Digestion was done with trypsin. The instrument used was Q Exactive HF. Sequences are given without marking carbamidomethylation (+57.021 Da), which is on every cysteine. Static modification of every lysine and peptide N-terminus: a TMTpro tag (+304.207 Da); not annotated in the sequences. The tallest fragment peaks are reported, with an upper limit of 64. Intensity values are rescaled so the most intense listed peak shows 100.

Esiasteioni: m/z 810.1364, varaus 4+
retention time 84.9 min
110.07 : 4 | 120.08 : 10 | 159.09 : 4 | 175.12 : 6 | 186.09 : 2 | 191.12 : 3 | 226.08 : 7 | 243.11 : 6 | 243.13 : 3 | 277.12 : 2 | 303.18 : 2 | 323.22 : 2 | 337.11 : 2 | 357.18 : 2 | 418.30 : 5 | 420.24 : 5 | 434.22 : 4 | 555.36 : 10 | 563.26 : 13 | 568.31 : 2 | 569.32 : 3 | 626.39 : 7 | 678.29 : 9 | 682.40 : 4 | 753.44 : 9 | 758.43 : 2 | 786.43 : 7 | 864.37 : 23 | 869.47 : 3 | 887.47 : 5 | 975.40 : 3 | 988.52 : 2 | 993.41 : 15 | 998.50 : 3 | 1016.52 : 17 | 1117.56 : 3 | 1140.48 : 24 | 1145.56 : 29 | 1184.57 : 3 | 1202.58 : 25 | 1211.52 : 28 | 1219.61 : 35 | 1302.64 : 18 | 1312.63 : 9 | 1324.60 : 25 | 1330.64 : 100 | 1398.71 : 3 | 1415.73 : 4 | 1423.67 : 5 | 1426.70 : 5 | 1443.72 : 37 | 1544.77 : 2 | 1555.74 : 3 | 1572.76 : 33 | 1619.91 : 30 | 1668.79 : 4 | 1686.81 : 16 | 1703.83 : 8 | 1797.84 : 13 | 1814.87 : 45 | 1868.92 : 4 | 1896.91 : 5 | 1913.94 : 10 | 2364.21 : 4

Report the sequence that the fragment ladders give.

The precursor ion at m/z 810.1364 carries charge 4+, so its neutral mass is 3236.516 Da.

The y-ion series, read from the C-terminus, with a start of 19.018 (water plus a proton):
y1 175.12: +156.10 = R
y2 303.18: +128.06 = Q
y3 434.22: +131.04 = M
y4 563.26: +129.04 = E
y5 678.29: +115.03 = D
y6 864.37: +186.08 = W
y7 993.41: +129.04 = E
y8 1140.48: +147.07 = F
y9 1211.52: +71.04 = A
y10 1324.60: +113.08 = L/I
y11 1423.67: +99.07 = V
From the last y ion up to MH+: 1813.85 = an open gap

b ladder from the N-terminus, baseline proton = 1.007:
b1 418.30: +417.29 = L/I with the terminal +304.21
b2 555.36: +137.06 = H
b3 626.39: +71.03 = A
b4 786.43: +160.04 = C(+57.02)
b5 887.47: +101.04 = T
b6 1016.52: +129.05 = E
b7 1145.56: +129.04 = E
b8 1202.58: +57.02 = G
b9 1330.64: +128.06 = Q
b10 1443.72: +113.08 = L/I
b11 1572.76: +129.04 = E
b12 1686.81: +114.05 = N
b13 1814.87: +128.06 = Q
b14 1913.94: +99.07 = V

The matched peptide is LHACTEEGQLENQVIAFEWDEMQR, calculated mass 3236.519 Da. The masses do not tell L from I, so that choice is not read from the ladders.

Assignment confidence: confident, 99%
Fragment ions: 1330.64 b9 | 1814.87 b13 | 1443.72 b10 | 1572.76 b11 | 1145.56 b7 | 1211.52 y9 | 1324.60 y10 | 1202.58 b8 | 1140.48 y8 | 864.37 y6 | 1302.64 a9 | 1016.52 b6 | 1686.81 b12 | 993.41 y7 | 1797.84 b13-NH3 | 563.26 y4 | 1913.94 b14 | 555.36 b2 | 120.08 F immonium | 678.29 y5 | 1312.63 b9-H2O | 626.39 b3 | 786.43 b4 | 243.11 internal NQ | 175.12 y1 | 1423.67 y11 | 418.30 b1 | 887.47 b5 | 1896.91 b14-NH3 | 1426.70 b10-NH3 | 1415.73 a10 | 1668.79 b12-H2O | 434.22 y3 | 110.07 H immonium | 159.09 W immonium | 1555.74 b11-NH3 | 998.50 b6-H2O | 243.13 internal LE | 1117.56 a7 | 869.47 b5-H2O | 1184.57 b8-H2O | 975.40 y7-H2O | 303.18 y2 | 988.52 a6 | 1544.77 a11 | 277.12 internal FE | 186.09 internal GQ | 758.43 a4 | 357.18 internal LEN